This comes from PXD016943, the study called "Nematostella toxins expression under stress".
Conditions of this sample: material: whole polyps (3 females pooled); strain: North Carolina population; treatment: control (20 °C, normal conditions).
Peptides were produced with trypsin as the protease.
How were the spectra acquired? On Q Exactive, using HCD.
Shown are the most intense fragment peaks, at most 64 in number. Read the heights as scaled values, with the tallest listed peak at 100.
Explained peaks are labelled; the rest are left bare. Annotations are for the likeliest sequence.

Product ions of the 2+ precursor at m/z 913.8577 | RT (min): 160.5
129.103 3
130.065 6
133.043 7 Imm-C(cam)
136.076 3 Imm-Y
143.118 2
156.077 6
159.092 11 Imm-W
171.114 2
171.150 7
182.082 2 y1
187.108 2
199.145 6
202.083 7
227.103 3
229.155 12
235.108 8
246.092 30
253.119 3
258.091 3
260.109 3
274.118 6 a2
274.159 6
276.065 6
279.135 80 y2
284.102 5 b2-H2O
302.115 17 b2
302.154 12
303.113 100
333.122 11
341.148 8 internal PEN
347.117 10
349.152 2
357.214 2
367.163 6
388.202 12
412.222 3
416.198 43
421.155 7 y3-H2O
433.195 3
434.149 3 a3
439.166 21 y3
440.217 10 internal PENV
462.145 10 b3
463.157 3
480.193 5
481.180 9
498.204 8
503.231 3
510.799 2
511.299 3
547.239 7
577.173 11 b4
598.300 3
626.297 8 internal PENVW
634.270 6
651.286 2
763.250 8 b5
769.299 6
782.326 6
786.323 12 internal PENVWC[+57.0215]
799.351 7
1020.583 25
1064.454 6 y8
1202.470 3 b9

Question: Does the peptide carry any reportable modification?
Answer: Yes. Modification list: carbamidomethylation on C3 and carbamidomethylation on C11.

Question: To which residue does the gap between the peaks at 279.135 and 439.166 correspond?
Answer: Difference 160.031, in line with cysteine (C) with carbamidomethylation (residue mass 160.031).

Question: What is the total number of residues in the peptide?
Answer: It contains 13 residues.

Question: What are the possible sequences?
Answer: DWC[+57.0215]DWPENVWC[+57.0215]PY (near certain, 99%)

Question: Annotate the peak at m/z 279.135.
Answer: m/z 279.135 is due to y2, that is, the last 2 residues (PY), charge 1+.

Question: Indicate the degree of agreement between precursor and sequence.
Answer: The m/z should be 913.8505 in theory, so the error is +7.9 ppm.

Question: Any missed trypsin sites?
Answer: None present.